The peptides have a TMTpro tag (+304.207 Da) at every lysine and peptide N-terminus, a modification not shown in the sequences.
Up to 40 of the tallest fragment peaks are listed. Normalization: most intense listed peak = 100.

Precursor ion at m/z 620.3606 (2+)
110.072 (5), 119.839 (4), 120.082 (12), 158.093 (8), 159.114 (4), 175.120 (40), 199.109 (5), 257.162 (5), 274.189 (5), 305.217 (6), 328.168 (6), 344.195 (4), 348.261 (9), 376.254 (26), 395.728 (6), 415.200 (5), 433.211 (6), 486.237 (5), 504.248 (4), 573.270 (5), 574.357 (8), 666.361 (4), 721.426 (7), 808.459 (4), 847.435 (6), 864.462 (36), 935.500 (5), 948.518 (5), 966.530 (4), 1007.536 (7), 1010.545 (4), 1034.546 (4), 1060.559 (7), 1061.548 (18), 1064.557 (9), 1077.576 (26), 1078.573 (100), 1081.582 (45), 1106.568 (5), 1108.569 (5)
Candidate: APTFSASVR
Probability correct: 0.99
Lower-ranked matches: -
Modified residues: only the fixed ones
Formula: C49[13C]7H91N13[15N]2O16
Monoisotopic mass: 1238.6944 Da
Mass error: +9.9 ppm
Matched intensity: 42%
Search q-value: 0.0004
Source protein: Apoptotic chromatin condensation inducer in the nucleus (Acin1, Q9JIX8)
Annotated peaks: 120.082 [imm. F], 158.093 [y1-NH3], 175.120 [y1], 257.162 [y2-NH3], 274.189 [y2], 305.217 [whole tag], 344.195 [y3-NH3], 348.261 [a1], 376.254 [b1], 433.211 [int PTFS], 504.248 [int PTFSA], 574.357 [b3], 666.361 [y6], 721.426 [b4], 808.459 [b5], 847.435 [y8-NH3], 864.462 [y8], 948.518 [b7-H2O], 966.530 [b7]

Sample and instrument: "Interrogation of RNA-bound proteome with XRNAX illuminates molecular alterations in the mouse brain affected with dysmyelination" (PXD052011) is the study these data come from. The material is from Mus musculus. The sample: material: whole brain. Proteolysis: trypsin. Instrument: Q Exactive HF-X (fragmentation by HCD).